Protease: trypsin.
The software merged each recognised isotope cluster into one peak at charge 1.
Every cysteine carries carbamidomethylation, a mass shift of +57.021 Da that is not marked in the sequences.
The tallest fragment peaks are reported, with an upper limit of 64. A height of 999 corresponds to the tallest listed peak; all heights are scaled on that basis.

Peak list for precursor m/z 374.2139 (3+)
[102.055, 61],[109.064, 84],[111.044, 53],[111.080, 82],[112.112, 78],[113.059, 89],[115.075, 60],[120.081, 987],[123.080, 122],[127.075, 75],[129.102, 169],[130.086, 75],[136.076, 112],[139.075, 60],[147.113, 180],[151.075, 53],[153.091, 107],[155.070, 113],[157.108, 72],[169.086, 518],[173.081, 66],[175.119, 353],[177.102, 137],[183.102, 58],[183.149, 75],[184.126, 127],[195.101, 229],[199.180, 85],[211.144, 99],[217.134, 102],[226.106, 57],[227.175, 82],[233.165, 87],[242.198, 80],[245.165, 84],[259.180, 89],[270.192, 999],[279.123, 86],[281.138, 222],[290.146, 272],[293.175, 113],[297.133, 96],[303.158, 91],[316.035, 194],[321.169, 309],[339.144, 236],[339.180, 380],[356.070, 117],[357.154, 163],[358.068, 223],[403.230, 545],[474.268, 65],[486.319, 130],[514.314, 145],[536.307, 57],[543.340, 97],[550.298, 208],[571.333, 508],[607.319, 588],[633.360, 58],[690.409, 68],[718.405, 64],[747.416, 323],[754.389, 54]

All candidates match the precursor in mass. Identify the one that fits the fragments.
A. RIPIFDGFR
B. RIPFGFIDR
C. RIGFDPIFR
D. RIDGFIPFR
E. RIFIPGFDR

Option B. Compare the matched b and y ions: 4 for A, 11 for B, 2 for C, 2 for D and 3 for E.

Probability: 99%
Labelled peaks: 175.119 is y1, 290.146 is y2, 403.230 is y3, 550.298 is y4, 607.319 is y5, 754.389 is y6, 270.192 is b2, 184.126 is b3(2+), 514.314 is b4, 571.333 is b5, 718.405 is b6, 157.108 is y1-H2O, 242.198 is a2, 486.319 is a4, 543.340 is a5, 690.409 is a6, 183.149 is internal IP-CO, 211.144 is internal IP, 120.081 is immonium F